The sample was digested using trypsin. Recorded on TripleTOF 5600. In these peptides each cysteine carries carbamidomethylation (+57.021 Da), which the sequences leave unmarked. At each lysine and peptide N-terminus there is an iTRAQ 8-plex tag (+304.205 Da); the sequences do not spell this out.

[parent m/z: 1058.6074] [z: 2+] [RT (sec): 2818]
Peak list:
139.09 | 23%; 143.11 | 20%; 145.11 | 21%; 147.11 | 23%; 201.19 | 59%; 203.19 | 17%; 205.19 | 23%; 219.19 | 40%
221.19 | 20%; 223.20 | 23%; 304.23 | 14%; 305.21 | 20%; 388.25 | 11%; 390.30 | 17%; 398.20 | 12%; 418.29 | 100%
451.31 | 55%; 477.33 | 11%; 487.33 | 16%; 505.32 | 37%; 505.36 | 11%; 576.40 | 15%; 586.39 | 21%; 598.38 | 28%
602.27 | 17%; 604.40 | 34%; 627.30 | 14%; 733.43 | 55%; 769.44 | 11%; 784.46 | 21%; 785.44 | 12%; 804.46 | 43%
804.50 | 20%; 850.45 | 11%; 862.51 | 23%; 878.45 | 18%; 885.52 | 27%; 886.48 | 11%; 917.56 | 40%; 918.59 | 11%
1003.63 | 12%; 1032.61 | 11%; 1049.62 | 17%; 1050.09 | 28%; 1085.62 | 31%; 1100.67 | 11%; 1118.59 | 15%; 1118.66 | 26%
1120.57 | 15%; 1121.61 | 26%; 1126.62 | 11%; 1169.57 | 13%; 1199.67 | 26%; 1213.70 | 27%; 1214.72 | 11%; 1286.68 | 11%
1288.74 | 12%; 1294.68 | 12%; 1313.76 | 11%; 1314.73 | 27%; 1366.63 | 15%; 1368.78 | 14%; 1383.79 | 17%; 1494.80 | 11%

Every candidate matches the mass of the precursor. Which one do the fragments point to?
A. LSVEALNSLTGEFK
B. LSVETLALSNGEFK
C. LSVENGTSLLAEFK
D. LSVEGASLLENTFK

LSVEALNSLTGEFK, candidate A. In terms of matched b and y ions, the counts are 12 for A, 8 for B, 7 for C and 7 for D.

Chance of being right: 0.99
Matched peaks: 390.30 is a_1+, 418.29 is b_1+, 451.31 is y_1+, 477.33 is a_2+, 487.33 is b_2-H2O+, 505.32 is b_2+, 576.40 is a_3+, 586.39 is b_3-H2O+, 598.38 is y_2+, 604.40 is b_3+, 733.43 is b_4+, 784.46 is y_4+, 917.56 is b_6+, 1049.62 is precursor-H2O++, 1050.09 is precursor-NH3++, 1085.62 is y_7+, 1118.66 is b_8+, 1199.67 is y_8+, 1213.70 is b_9-H2O+, 1214.72 is b_9-NH3+, 1314.73 is b_10-H2O+, 1383.79 is y_10+, 1494.80 is y_11-H2O+